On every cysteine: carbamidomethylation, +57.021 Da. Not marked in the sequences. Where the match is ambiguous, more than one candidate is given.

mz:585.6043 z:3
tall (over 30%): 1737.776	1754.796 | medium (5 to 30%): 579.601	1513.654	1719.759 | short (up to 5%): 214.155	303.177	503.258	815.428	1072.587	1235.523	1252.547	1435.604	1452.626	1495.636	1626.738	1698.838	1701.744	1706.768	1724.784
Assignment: QISNLQQSISDAEQR, carrying a calcium ion in place of two protons (+37.947 Da) at an undetermined site (tentative)
Measured neutral mass: 1753.791 Da
Peak identities: 214.155 a2, 303.177 y2, 503.258 y4, 579.601 precursor-H2O 3+, 1235.523 b11-NH3, 1252.547 b11, 1435.604 b13-NH3, 1452.626 b13, 1495.636 y13-H2O, 1513.654 y13, 1626.738 y14, 1754.796 precursor

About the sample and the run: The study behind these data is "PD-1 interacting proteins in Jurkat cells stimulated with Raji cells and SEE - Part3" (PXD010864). The sample material stems from Homo sapiens. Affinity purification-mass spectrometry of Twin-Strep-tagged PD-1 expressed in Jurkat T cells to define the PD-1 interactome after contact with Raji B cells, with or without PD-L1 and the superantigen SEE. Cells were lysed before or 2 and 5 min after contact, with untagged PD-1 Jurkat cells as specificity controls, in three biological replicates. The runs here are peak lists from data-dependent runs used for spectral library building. Sample conditions: strain: Jurkat T cells with Raji B cells; material: cell lysate; extract: Strep-Tactin affinity purification of PD-1 complexes. Peptides were produced with trypsin as the protease. Analysis was carried out on Orbitrap Fusion Lumos. The software merged each recognised isotope cluster into one peak at charge 1.